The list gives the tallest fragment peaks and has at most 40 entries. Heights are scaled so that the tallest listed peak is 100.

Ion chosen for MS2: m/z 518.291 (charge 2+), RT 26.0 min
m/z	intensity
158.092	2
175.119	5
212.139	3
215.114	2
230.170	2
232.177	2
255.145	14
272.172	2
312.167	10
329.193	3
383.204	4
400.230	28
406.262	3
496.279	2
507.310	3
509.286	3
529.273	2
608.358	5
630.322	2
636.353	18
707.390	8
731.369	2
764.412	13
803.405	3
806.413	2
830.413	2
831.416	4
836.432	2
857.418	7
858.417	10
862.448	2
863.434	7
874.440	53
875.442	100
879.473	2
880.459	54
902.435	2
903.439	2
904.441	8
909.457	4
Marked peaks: {"400.230": "y4", "636.353": "b3", "255.145": "y2-NH3", "764.412": "b5", "312.167": "y3-NH3", "707.390": "b4", "175.119": "y1", "608.358": "a3", "383.204": "y4-NH3", "406.262": "b1", "329.193": "y3", "507.310": "b2", "509.286": "p-H2O²⁺", "158.092": "y1-NH3", "630.322": "y6", "272.172": "y2", "529.273": "y5"}
Assignment: [+304.2071]-TTEAGPR
Estimated confidence: 0.99
Theoretical neutral mass: 1034.5681 Da
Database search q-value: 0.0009

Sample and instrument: Origin (species): Mus musculus. Sample details: strain: 3T3-L1; material: preadipocytes; method: TMTpro labelling, no fractionation. Digested with trypsin. Fragmentation was done with HCD.